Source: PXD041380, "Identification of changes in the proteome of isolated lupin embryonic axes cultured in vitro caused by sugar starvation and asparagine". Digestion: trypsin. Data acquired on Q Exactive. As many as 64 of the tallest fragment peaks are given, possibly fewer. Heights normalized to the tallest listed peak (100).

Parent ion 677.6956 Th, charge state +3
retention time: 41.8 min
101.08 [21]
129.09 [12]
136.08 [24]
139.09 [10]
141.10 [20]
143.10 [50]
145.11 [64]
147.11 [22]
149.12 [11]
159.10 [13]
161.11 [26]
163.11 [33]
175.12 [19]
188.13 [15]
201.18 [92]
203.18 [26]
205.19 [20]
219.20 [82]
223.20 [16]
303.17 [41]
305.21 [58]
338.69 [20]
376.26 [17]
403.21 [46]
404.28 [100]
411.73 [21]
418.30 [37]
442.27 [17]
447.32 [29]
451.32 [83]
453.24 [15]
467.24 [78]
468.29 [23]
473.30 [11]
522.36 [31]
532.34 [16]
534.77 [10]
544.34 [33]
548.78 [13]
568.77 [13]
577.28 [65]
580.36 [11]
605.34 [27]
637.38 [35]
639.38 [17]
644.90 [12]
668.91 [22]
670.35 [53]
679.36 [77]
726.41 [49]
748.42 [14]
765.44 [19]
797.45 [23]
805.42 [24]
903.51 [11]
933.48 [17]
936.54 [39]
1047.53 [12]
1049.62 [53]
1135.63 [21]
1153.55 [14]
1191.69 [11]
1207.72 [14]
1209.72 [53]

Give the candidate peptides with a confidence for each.
[iTRAQ8plex]-YHAEQYGLQDAK[iTRAQ8plex] 0.98

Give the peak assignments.
451.32 y1+, 467.24 b5++, 577.28 b7++, 305.21 tag ion, 403.21 b4++, 303.17 b2++, 637.38 y3+, 522.36 y2+, 605.34 b2+, 136.08 Y immonium, 805.42 b4+, 338.69 b3++, 765.44 y4+, 933.48 b5+, 748.42 y4-NH3+, 1153.55 b7+, 548.78 b6++, 568.77 b7-NH3++